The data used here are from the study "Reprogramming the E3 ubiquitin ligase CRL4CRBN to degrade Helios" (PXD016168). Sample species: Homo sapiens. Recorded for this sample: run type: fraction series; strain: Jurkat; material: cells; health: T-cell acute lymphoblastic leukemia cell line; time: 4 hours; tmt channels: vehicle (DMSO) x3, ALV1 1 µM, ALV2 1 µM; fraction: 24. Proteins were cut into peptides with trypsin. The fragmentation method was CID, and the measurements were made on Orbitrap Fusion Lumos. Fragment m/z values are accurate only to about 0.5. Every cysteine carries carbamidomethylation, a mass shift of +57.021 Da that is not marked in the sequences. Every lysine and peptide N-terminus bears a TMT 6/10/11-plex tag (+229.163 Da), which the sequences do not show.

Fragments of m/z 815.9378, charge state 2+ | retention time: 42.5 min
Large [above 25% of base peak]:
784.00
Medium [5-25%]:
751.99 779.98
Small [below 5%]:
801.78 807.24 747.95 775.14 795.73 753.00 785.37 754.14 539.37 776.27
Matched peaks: none made
Hits:
1. M[Oxidation]QQAGM[Oxidation]ALYK: weak, 60%
2. other: weak, 40%